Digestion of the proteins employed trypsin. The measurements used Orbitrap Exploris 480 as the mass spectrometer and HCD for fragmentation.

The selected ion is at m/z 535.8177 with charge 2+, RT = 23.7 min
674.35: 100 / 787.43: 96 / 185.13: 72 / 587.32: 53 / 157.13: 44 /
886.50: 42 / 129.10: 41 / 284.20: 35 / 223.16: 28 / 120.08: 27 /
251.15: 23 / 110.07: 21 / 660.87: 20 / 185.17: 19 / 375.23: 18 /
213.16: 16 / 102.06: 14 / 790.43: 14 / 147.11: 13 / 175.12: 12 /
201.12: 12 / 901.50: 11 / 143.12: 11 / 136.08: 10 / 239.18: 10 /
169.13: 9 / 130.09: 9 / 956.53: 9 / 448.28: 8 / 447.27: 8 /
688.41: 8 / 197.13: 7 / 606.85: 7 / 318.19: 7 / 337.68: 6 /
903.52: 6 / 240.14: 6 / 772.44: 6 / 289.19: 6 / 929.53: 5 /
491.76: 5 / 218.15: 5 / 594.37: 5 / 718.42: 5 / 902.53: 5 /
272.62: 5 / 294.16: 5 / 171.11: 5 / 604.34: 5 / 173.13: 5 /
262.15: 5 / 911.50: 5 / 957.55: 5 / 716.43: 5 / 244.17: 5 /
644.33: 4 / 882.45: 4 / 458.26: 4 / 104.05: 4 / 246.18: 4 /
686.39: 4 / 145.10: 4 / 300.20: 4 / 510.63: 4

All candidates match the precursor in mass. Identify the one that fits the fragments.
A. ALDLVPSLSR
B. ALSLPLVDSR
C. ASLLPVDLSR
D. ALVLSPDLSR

Best fit: D
Tally of matched b and y ions: 5 for A, 5 for B, 4 for C and 11 for D.

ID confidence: 99%
Ions assigned: 175.12: y1+; 262.15: y2+; 375.23: y3+; 587.32: y5+; 294.16: y5++; 674.35: y6+; 337.68: y6++; 787.43: y7+; 886.50: y8+; 185.13: b2+; 284.20: b3+; 157.13: a2+; 173.13: int. LS-CO; 185.17: int. LV-CO; 201.12: int. LS; 213.16: int. LV; 300.20: int. VLS